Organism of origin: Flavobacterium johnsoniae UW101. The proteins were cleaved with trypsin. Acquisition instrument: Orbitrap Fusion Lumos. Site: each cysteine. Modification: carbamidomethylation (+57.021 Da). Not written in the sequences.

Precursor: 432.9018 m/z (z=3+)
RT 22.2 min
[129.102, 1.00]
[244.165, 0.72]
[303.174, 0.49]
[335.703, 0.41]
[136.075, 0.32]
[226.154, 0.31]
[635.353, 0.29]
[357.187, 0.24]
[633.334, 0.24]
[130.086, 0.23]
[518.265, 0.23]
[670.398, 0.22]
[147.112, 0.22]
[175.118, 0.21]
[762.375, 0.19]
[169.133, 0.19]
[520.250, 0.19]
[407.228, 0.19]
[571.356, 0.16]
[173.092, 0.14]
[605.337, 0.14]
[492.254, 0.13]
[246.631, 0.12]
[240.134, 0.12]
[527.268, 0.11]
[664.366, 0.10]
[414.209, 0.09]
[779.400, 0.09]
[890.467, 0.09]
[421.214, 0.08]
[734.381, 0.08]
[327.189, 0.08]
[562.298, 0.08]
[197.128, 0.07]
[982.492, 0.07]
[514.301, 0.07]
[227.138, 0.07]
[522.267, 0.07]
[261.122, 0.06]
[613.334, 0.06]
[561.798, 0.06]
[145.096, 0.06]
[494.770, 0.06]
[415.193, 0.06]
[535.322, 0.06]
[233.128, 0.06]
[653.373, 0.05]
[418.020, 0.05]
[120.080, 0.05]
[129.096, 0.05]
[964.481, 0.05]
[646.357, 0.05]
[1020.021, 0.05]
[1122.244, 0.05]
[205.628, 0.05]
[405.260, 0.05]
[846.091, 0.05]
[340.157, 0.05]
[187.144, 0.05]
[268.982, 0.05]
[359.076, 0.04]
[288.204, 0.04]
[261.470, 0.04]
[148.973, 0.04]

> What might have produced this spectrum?
AERYLEKYPK [very strong]

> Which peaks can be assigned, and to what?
[(147.112, "y1"), (244.165, "y2"), (407.228, "y3"), (535.322, "y4"), (664.366, "y5"), (613.334, "y9++"), (357.187, "b3"), (520.250, "b4"), (633.334, "b5"), (762.375, "b6"), (890.467, "b7"), (527.268, "b8++"), (129.102, "y1-H2O"), (130.086, "y1-NH3"), (226.154, "y2-H2O"), (227.138, "y2-NH3"), (646.357, "y5-H2O"), (340.157, "b3-NH3"), (518.265, "b8-H2O++"), (173.092, "a2"), (492.254, "a4"), (605.337, "a5"), (734.381, "a6"), (562.298, "int. ERYL"), (136.075, "imm. Y")]

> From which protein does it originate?
Glutamate dehydrogenase (Fjoh_0708, A5FM33), residues 291 to 300.

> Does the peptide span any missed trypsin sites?
Missed cleavage count: 2; located after R3 and K7.